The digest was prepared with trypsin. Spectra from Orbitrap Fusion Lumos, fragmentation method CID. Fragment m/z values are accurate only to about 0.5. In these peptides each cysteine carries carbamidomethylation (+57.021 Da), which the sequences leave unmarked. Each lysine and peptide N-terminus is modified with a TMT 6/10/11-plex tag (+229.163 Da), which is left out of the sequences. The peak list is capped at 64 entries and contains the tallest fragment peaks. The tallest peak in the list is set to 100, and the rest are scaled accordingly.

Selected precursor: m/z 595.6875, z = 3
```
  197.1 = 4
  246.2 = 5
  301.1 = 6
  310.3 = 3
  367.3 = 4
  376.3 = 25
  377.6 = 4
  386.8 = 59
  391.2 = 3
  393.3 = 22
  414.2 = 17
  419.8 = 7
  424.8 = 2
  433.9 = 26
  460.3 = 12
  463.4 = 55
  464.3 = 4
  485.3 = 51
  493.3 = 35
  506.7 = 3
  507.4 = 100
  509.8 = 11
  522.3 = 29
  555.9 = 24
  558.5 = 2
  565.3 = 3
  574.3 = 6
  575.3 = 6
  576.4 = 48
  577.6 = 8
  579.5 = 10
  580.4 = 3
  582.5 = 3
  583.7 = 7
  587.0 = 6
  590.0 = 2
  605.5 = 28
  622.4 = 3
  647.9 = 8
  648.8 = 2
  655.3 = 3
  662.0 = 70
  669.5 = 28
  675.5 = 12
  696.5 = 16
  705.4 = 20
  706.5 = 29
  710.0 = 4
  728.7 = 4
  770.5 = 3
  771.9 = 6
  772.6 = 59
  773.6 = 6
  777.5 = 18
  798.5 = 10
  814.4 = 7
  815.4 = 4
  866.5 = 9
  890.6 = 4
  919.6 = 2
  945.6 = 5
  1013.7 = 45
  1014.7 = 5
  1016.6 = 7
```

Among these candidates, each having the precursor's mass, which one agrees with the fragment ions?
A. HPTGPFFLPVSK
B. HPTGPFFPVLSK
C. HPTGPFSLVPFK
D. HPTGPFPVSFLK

B
Matched fragment ions of the b and y series: 18 for A, 21 for B, 14 for C and 14 for D.

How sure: 99%
Marked peaks:
* 507.4 = b7²⁺
* 772.6 = y5
* 386.8 = y5²⁺
* 463.4 = y2
* 576.4 = y3
* 1013.7 = b7
* 605.5 = b9²⁺
* 433.9 = b6²⁺
* 376.3 = y1
* 555.9 = b8²⁺
* 705.4 = b11²⁺
* 696.5 = b11-H2O²⁺
* 675.5 = y4
* 460.3 = y6²⁺
* 866.5 = b6
* 577.6 = y3 isotope
* 773.6 = y5 isotope
* 1014.7 = b7 isotope
* 367.3 = b1
* 710.0 = y11²⁺
* 622.4 = b4
* 565.3 = b3
* 582.5 = y8²⁺
* 558.5 = y3-H2O
* 919.6 = y6